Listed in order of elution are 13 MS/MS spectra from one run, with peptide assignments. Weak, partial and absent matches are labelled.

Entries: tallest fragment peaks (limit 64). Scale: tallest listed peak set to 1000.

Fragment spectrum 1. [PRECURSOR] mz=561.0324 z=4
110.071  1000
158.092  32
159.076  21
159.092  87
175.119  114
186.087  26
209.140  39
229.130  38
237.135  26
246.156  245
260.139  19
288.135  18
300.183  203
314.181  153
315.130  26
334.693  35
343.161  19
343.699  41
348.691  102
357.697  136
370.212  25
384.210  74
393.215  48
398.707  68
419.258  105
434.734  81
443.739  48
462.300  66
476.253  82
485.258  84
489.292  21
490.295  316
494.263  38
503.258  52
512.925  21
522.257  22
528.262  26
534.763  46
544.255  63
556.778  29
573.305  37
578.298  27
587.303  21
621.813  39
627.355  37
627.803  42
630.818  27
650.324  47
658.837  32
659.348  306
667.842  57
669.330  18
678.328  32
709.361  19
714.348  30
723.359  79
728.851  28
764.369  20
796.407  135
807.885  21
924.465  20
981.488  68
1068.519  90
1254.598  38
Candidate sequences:
1) (+304.21)-NAHSATTWSGQHVGGAEAR, probability 0.75
Precursor neutral mass: 2240.100 Da
Assignments:
175.119 y1
246.156 y2
503.258 y5
659.348 y7
796.407 y8
398.707 y8(2+)
924.465 y9
981.488 y10
1068.519 y11
534.763 y11(2+)
1254.598 y12
627.803 y12(2+)
678.328 y13(2+)
728.851 y14(2+)
764.369 y15(2+)
807.885 y16(2+)
419.258 b1
490.295 b2
627.355 b3
314.181 b3(2+)
357.697 b4(2+)
393.215 b5(2+)
443.739 b6(2+)
494.263 b7(2+)
587.303 b8(2+)
630.818 b9(2+)
723.359 b11(2+)
528.262 b12(3+)
158.092 y1-NH3
229.130 y2-NH3
348.691 b4-H2O(2+)
384.210 b5-H2O(2+)
434.734 b6-H2O(2+)
485.258 b7-H2O(2+)
578.298 b8-H2O(2+)
621.813 b9-H2O(2+)
650.324 b10-H2O(2+)
714.348 b11-H2O(2+)
462.300 a2
556.778 precursor-NH3(4+)
159.076 internal SA
186.087 internal GQ
209.140 internal HV-CO
237.135 internal HV
260.139 internal TW-CO
288.135 internal TW
315.130 internal GGAE
110.071 immonium H
159.092 immonium W

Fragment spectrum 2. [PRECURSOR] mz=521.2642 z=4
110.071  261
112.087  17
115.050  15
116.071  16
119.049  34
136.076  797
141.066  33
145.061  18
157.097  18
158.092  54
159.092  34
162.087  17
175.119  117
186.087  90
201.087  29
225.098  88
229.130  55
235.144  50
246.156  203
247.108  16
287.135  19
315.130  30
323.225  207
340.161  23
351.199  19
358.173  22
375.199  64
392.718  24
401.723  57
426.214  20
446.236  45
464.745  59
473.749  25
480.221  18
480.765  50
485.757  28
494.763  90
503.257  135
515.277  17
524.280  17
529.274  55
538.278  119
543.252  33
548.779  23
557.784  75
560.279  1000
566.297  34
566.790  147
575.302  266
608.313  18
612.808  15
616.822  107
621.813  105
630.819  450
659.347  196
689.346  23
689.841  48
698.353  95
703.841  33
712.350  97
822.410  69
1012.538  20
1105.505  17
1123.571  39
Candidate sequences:
1) (+304.21)-HSATTWSGQYVGGAEAR, probability 0.99
Precursor neutral mass: 2081.028 Da
Specificity: one end was not made by the enzyme
Assignments:
175.119 y1
246.156 y2
375.199 y3
446.236 y4
503.257 y5
560.279 y6
659.347 y7
822.410 y8
351.199 b4(2+)
401.723 b5(2+)
494.763 b6(2+)
538.278 b7(2+)
566.790 b8(2+)
630.819 b9(2+)
712.350 b10(2+)
158.092 y1-NH3
229.130 y2-NH3
358.173 y3-NH3
543.252 y6-NH3
392.718 b5-H2O(2+)
485.757 b6-H2O(2+)
529.274 b7-H2O(2+)
557.784 b8-H2O(2+)
621.813 b9-H2O(2+)
703.841 b10-NH3(2+)
115.050 internal GG
145.061 internal SG
157.097 internal VG
186.087 internal GQ
201.087 internal AE
315.130 internal GGAE
110.071 immonium H
112.087 immonium R-NH3
136.076 immonium Y
159.092 immonium W

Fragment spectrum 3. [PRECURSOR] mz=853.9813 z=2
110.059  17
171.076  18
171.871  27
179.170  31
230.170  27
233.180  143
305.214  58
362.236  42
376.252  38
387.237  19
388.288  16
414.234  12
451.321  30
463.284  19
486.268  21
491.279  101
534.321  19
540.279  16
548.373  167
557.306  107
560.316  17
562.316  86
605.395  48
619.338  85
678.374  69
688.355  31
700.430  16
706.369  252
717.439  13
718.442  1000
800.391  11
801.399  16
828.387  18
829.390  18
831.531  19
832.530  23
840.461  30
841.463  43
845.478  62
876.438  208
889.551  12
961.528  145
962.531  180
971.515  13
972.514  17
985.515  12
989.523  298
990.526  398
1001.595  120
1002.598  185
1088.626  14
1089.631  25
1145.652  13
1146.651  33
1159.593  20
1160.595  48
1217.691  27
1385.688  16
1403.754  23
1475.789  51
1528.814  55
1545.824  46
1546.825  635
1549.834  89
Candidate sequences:
1) (+304.21)-GEAGSP(+15.99)GIP(+15.99)GPK(+304.21), probability 0.75
Precursor neutral mass: 1705.948 Da
Assignments:
451.321 y1
548.373 y2
605.395 y3
718.442 y4
831.531 y5
1001.595 y7
1088.626 y8
1145.652 y9
362.236 b1
491.279 b2
562.316 b3
619.338 b4
706.369 b5
876.438 b7
989.523 b8
1159.593 b10
700.430 y4-H2O
688.355 b5-H2O
801.399 b6-H2O
971.515 b8-H2O
463.284 a2
534.321 a3
678.374 a5
961.528 a8
171.076 internal P(+15.99)G
305.214 intact tag

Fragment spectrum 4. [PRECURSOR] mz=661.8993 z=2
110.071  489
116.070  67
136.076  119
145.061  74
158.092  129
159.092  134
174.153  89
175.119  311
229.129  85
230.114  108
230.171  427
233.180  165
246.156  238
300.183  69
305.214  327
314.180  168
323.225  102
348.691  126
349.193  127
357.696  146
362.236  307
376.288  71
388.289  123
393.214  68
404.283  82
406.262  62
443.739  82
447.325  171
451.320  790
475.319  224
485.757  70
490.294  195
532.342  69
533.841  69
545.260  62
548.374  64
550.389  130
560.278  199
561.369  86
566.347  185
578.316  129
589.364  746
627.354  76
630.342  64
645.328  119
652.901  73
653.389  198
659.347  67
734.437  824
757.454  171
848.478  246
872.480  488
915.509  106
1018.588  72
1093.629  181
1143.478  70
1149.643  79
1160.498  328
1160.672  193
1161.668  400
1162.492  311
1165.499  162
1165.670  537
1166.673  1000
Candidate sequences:
1) (+304.21)-GINPADK(+304.21), probability 0.90
Precursor neutral mass: 1321.784 Da
Assignments:
451.320 y1
566.347 y2
734.437 y4
848.478 y5
362.236 b1
475.319 b2
589.364 b3
757.454 b5
872.480 b6
447.325 a2
561.369 a3
652.901 precursor-H2O(2+)
653.389 precursor-NH3(2+)
305.214 intact tag

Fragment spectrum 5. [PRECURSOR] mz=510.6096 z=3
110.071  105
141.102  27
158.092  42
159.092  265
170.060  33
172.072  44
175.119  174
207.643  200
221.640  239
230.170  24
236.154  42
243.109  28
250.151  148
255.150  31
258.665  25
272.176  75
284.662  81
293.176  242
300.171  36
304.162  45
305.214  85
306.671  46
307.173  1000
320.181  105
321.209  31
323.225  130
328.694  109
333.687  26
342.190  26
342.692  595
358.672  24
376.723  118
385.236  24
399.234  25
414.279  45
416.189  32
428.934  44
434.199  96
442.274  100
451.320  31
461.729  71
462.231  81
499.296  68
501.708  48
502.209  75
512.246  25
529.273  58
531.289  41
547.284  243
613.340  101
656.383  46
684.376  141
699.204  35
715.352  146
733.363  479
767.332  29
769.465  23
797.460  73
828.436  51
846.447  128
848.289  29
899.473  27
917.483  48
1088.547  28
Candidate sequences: none found
Precursor neutral mass: 1528.807 Da

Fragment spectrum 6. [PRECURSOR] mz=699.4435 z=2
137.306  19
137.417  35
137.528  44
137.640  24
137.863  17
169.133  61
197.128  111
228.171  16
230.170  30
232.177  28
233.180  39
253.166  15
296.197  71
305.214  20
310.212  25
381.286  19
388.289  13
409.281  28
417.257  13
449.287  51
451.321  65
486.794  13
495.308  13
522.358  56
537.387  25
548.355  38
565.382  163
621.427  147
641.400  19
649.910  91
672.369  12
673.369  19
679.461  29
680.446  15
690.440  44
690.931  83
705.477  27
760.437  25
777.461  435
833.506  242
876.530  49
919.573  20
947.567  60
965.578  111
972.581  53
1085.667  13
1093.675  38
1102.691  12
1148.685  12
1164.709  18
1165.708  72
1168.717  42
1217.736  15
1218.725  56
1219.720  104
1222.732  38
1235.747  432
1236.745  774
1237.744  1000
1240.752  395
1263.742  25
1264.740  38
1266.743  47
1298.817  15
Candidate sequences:
1) VPVIRPDVAK(+304.21), probability 0.99
Precursor neutral mass: 1396.872 Da
Assignments:
451.321 y1
522.358 y2
621.427 y3
833.506 y5
417.257 y5(2+)
495.308 y6(2+)
1102.691 y7
1298.817 y9
649.910 y9(2+)
197.128 b2
296.197 b3
409.281 b4
565.382 b5
777.461 b7
876.530 b8
947.567 b9
972.581 y6-NH3
486.794 y6-NH3(2+)
1085.667 y7-NH3
641.400 y9-NH3(2+)
548.355 b5-NH3
760.437 b7-NH3
169.133 a2
381.286 a4
537.387 a5
919.573 a9
690.440 precursor-H2O(2+)
690.931 precursor-NH3(2+)
310.212 internal PVI
305.214 intact tag

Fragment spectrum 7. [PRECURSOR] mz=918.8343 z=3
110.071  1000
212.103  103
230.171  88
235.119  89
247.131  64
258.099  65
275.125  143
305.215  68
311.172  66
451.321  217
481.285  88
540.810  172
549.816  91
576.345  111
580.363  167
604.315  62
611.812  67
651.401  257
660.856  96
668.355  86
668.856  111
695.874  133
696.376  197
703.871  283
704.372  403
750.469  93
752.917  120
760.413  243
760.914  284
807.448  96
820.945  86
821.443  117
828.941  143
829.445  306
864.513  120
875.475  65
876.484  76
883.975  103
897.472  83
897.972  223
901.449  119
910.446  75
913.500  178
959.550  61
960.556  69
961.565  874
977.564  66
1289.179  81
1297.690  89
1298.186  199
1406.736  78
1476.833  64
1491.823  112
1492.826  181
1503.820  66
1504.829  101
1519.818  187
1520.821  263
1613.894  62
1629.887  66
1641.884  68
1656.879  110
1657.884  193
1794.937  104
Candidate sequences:
1) (+304.21)-RDQNYP(+15.99)GAIAIHHPNVAEK(+304.21), probability 0.65
Precursor neutral mass: 2753.481 Da
Assignments:
451.321 y1
580.363 y2
651.401 y3
750.469 y4
864.513 y5
961.565 y6
481.285 y6(2+)
549.816 y7(2+)
576.345 b2
611.812 b8(2+)
668.355 b9(2+)
1406.736 b10
703.871 b10(2+)
1519.818 b11
760.413 b11(2+)
1656.879 b12
828.941 b12(2+)
897.472 b13(2+)
540.810 y7-H2O(2+)
1491.823 a11
212.103 internal PN
235.119 internal HP
247.131 internal HH-CO
275.125 internal HH
311.172 internal PNV
110.071 immonium H
305.215 intact tag
668.856 b9(2+) M+1
704.372 b10(2+) M+1
760.914 b11(2+) M+1
1492.826 a11 M+1
1520.821 b11 M+1
1657.884 b12 M+1

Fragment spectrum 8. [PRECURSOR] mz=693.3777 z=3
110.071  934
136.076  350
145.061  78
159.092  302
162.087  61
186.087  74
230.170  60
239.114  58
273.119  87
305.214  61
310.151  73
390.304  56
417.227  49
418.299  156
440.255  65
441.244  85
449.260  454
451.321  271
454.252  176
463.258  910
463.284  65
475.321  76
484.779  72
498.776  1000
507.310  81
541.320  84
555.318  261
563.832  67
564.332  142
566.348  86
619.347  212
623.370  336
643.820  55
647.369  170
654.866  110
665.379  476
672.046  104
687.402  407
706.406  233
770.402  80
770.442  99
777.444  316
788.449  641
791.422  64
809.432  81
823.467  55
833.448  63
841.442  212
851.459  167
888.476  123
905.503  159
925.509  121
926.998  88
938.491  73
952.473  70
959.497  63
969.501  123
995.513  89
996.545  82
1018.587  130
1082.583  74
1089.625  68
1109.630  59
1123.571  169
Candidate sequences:
1) (+304.21)-IGPDTHAIQAM(+15.99)GDK(+304.21), probability 0.99
Precursor neutral mass: 2077.111 Da
Specificity: one end was not made by the enzyme
Assignments:
451.321 y1
566.348 y2
623.370 y3
770.402 y4
841.442 y5
969.501 y6
1082.583 y7
418.299 b1
475.321 b2
687.402 b4
788.449 b5
925.509 b6
463.258 b6(2+)
996.545 b7
498.776 b7(2+)
1109.630 b8
555.318 b8(2+)
619.347 b9(2+)
654.866 b10(2+)
706.406 y4-CH4SO
777.444 y5-CH4SO
905.503 y6-CH4SO
952.473 y6-NH3
1018.587 y7-CH4SO
1089.625 y8-CH4SO
770.442 b5-H2O
454.252 b6-H2O(2+)
390.304 a1
672.046 precursor-CH4SO(3+)
239.114 internal TH
310.151 internal THA
110.071 immonium H
305.214 intact tag

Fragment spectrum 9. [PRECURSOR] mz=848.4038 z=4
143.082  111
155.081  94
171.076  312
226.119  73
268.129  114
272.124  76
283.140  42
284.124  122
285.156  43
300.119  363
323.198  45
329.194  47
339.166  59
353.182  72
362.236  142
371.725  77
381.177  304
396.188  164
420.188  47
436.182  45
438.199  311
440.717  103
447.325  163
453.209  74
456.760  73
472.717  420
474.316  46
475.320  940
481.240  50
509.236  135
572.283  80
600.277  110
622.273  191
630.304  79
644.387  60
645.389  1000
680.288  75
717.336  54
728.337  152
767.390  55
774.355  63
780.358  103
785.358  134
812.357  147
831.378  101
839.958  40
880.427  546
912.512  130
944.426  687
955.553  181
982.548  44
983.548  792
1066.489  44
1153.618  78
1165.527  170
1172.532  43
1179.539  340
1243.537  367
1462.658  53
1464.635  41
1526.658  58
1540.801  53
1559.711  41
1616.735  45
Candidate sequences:
1) (+304.21)-GLP(+15.99)GPP(+15.99)GAP(+15.99)GPQGFQGPPGEP(+15.99)GEP(+15.99)GGSGPM(+15.99)GPR, probability 0.35
2) (+304.21)-GLP(+15.99)GPP(+15.99)GAP(+15.99)GPQGFQGPPGEP(+15.99)GEP(+15.99)GGSGP(+15.99)MGPR, probability 0.05
Precursor neutral mass: 3389.586 Da
Assignments (first sequence):
329.194 y3
630.304 y6
717.336 y7
774.355 y8
831.378 y9
944.426 y10
472.717 y10(2+)
1243.537 y13
622.273 y13(2+)
1526.658 y16
812.357 y17(2+)
362.236 b1
475.320 b2
645.389 b4
912.512 b7
983.548 b8
1153.618 b10
880.427 y10-CH4SO
440.717 y10-CH4SO(2+)
1066.489 y12-CH4SO
1179.539 y13-CH4SO
1462.658 y16-CH4SO
1559.711 y17-CH4SO
780.358 y17-CH4SO(2+)
1616.735 y18-CH4SO
447.325 a2
955.553 a8
143.082 internal P(+15.99)G-CO
155.081 internal GP
171.076 internal P(+15.99)G
226.119 internal PQ
268.129 internal P(+15.99)GP
283.140 internal GPQ
284.124 internal PGE
300.119 internal GEP(+15.99)
339.166 internal PP(+15.99)GA
381.177 internal P(+15.99)GPP(+15.99)
396.188 internal P(+15.99)GPQ
438.199 internal P(+15.99)GPP(+15.99)G
453.209 internal P(+15.99)GPQG
509.236 internal P(+15.99)GPP(+15.99)GA
600.277 internal P(+15.99)GPQGF

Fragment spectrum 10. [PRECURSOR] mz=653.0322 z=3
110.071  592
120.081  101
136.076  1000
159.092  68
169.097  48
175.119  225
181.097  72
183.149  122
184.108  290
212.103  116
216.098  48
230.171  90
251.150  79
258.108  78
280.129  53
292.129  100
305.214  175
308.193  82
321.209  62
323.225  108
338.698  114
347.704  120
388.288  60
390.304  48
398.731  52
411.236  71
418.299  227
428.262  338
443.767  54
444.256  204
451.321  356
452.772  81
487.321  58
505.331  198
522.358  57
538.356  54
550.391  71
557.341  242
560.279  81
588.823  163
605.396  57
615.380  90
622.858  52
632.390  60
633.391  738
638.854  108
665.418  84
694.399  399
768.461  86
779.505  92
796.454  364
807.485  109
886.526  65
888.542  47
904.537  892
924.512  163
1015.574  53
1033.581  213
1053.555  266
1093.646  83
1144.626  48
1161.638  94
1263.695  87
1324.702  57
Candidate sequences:
1) (+304.21)-LSQYQEPIHLP(+15.99)GVR, probability 0.55
Precursor neutral mass: 1956.075 Da
Assignments:
175.119 y1
444.256 y4
557.341 y5
694.399 y6
347.704 y6(2+)
807.485 y7
904.537 y8
452.772 y8(2+)
1033.581 y9
1161.638 y10
1324.702 y11
418.299 b1
505.331 b2
633.391 b3
796.454 b4
924.512 b5
1053.555 b6
1263.695 b8
1015.574 y9-H2O
487.321 b2-H2O
615.380 b3-H2O
390.304 a1
605.396 a3
768.461 a4
216.098 internal SQ
251.150 internal IH
258.108 internal QE
292.129 internal QY
110.071 immonium H
136.076 immonium Y
305.214 intact tag

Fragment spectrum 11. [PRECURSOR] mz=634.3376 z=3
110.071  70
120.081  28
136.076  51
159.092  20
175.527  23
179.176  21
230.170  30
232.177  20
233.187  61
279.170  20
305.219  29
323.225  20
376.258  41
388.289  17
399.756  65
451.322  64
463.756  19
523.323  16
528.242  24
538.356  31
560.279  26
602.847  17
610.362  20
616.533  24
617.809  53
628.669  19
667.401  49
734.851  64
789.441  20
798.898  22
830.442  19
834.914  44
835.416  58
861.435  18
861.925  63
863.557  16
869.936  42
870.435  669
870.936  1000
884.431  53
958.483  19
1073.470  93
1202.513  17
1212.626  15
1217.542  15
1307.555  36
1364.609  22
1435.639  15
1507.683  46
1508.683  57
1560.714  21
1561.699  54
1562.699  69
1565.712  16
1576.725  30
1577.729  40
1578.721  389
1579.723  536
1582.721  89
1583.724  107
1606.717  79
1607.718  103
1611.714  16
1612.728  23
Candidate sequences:
1) (+304.21)-AFSGYLGPDESK(+304.21) + a sodium ion in place of a proton (+21.982 Da) (site open), probability 0.40
Precursor neutral mass: 1899.991 Da
Assignments:
451.322 y1
538.356 y2
667.401 y3
958.483 y6
617.809 y8(2+)
376.258 b1
523.323 b2
610.362 b3
830.442 b5
884.431 y5-NH3
628.669 precursor-NH3(3+)
120.081 immonium F
136.076 immonium Y

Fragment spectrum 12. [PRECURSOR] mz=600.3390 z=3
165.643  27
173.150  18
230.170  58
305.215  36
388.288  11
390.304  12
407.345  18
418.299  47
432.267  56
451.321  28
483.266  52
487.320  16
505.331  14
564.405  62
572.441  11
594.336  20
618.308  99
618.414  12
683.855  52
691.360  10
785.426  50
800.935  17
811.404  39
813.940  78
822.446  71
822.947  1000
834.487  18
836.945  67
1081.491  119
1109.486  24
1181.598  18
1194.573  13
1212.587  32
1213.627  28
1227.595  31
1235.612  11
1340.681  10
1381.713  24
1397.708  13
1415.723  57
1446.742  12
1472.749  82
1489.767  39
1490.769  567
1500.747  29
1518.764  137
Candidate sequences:
1) (+304.21)-LSISETYDLK(+304.21) with a sodium ion in place of a proton (+21.982 Da); the site is not settled, probability 0.40
Precursor neutral mass: 1797.995 Da
Assignments:
451.321 y1
564.405 y2
483.266 y5(2+)
1181.598 y7
1381.713 y9
691.360 y9(2+)
418.299 b1
505.331 b2
618.414 b3
834.487 b5
1235.612 b8
487.320 b2-H2O
390.304 a1
594.336 precursor-H2O(3+)
305.215 intact tag

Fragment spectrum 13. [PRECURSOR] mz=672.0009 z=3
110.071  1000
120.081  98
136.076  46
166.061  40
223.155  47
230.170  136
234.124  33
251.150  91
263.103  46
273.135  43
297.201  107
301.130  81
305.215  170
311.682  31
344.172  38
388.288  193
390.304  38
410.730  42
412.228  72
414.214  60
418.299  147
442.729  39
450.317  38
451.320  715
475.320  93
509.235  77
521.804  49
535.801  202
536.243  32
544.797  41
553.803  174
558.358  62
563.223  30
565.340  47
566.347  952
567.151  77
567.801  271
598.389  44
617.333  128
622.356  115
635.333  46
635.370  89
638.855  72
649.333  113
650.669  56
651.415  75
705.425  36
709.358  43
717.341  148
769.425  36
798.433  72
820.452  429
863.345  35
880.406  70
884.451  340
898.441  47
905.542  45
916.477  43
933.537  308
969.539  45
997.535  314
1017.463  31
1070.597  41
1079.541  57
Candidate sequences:
1) (+304.21)-LGM(+15.99)FDLHYC(+47.98)DK(+304.21), probability 0.90
Precursor neutral mass: 2012.981 Da
Assignments:
451.320 y1
566.347 y2
717.341 y3
880.406 y4
1017.463 y5
509.235 y5(2+)
418.299 b1
475.320 b2
622.356 b3
769.425 b4
884.451 b5
997.535 b6
567.801 b7(2+)
649.333 b8(2+)
558.358 b3-CH4SO
705.425 b4-CH4SO
820.452 b5-CH4SO
933.537 b6-CH4SO
1070.597 b7-CH4SO
390.304 a1
969.539 a6
650.669 precursor-CH4SO(3+)
223.155 internal LH-CO
251.150 internal LH
263.103 internal FD
273.135 internal HY-CO
301.130 internal HY
414.214 internal LHY
567.151 internal HYC(+47.98)D
110.071 immonium H
120.081 immonium F
136.076 immonium Y
305.215 intact tag

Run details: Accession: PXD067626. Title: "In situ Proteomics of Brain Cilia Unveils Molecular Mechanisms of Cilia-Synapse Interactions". Species: Mus musculus. Proteins were cut into peptides with trypsin. How were the ions fragmented? By HCD.